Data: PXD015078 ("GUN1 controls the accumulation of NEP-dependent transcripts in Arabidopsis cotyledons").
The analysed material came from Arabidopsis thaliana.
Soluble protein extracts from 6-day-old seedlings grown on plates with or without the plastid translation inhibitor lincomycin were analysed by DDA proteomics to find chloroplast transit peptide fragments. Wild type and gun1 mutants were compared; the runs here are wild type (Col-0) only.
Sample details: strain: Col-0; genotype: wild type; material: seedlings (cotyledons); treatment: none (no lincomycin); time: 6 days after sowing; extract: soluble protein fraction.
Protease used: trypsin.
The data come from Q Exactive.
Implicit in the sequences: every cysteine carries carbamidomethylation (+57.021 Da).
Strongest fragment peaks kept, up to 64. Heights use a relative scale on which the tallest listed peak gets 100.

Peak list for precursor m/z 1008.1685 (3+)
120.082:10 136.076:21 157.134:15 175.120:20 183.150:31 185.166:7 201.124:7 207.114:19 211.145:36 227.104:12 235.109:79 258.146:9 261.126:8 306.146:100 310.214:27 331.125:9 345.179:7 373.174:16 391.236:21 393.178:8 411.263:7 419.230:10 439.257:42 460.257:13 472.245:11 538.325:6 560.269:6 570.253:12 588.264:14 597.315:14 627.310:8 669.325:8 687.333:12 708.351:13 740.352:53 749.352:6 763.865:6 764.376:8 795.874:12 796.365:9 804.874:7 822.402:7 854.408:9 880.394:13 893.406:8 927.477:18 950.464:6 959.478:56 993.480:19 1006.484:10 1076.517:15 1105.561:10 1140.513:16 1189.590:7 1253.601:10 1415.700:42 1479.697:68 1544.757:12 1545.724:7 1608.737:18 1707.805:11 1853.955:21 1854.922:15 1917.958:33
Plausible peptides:
- YAAISQDSGLVPIVEPEIM[Oxidation]LDGE[Dehydrated]HGIDR - 70%
- YAAISQDSGLVPIVEPEIM[Oxidation]LD[Dehydrated]GEHGIDR - 20%
Measured neutral mass: 3021.484 Da
Peak assignments (first sequence):
120.082 10 n/a
136.076 21 imm. Y
157.134 15 n/a
175.120 20 y1
183.150 31 int PI-CO
185.166 7 n/a
201.124 7 int IS
207.114 19 a2
211.145 36 int PI
227.104 12 int EP
235.109 79 b2
258.146 9 int SGL
261.126 8 int IM[Oxidation]
306.146 100 b3
310.214 27 int LVP
331.125 9 int SQD
345.179 7 n/a
373.174 16 int DSGL
391.236 21 a4
393.178 8 n/a
411.263 7 n/a
419.230 10 b4
439.257 42 int PIVE
460.257 13 y4
472.245 11 n/a
538.325 6 n/a
560.269 6 n/a
570.253 12 n/a
588.264 14 n/a
597.315 14 y5
627.310 8 y11 2+
669.325 8 n/a
687.333 12 n/a
708.351 13 y6
740.352 53 y13 2+
749.352 6 b7
763.865 6 n/a
764.376 8 n/a
795.874 12 y14-H2O 2+
796.365 9 y14-NH3 2+
804.874 7 y14 2+
822.402 7 n/a
854.408 9 y15 2+
880.394 13 y8
893.406 8 b9
927.477 18 y17-CH4SO 2+
950.464 6 y17-H2O 2+
959.478 56 y17 2+
993.480 19 y9
1006.484 10 b10
1076.517 15 y10-CH4SO
1105.561 10 b11
1140.513 16 y10
1189.590 7 n/a
1253.601 10 y11
1415.700 42 b27-H2O 2+
1479.697 68 y13
1544.757 12 n/a
1545.724 7 n/a
1608.737 18 y14
1707.805 11 y15
1853.955 21 y17-CH4SO
1854.922 15 n/a
1917.958 33 y17